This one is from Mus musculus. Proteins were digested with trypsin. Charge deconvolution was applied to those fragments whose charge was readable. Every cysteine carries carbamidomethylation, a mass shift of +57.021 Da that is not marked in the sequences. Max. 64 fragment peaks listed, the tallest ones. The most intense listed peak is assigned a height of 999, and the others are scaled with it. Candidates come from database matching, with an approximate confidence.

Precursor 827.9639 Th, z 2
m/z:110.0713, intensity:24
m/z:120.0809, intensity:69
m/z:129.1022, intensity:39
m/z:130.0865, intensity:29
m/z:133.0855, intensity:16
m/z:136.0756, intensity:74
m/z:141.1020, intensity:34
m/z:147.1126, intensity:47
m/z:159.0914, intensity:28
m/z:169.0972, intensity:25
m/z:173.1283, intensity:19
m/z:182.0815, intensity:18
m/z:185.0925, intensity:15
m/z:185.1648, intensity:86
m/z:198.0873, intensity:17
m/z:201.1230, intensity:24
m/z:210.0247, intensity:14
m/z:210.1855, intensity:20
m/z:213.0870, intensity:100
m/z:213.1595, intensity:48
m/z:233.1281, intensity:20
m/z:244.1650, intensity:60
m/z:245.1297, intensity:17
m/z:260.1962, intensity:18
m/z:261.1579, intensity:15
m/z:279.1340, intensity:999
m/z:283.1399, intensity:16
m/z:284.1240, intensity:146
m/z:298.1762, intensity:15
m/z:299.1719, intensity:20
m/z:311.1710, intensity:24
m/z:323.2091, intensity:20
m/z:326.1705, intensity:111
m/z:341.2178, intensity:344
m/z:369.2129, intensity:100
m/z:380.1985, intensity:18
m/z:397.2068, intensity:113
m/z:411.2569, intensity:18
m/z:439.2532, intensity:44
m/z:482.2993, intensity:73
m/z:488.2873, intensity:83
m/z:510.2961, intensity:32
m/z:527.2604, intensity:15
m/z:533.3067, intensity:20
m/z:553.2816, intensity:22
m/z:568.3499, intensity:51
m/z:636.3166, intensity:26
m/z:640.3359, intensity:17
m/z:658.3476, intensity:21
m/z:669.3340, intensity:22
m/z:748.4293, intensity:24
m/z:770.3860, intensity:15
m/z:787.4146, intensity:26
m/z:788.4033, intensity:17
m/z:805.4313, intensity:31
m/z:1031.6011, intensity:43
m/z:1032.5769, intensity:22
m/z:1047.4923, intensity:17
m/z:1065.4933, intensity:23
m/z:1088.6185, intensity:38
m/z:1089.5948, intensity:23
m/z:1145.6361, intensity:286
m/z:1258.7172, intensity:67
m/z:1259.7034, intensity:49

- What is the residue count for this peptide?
  It has 16 residues.

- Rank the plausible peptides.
  APN[Deamidated]LLGGPSVFIFPPK (prob. 0.98)

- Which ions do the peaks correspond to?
  120.08  immonium F
129.10  y1-H2O
130.09  y1-NH3
141.10  a2
147.11  y1
169.10  b2
244.17  y2
284.12  b3
323.21  y3-H2O
326.17  PN[Deamidated]L internal
341.22  y3
369.21  a4
397.21  b4
439.25  PN[Deamidated]LL internal
482.30  a5
488.29  y4
510.30  b5
1031.60  y9
1088.62  y10
1145.64  y11
1258.72  y12

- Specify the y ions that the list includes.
  y1, y2, y3, y4, y9, y10, y11 and y12.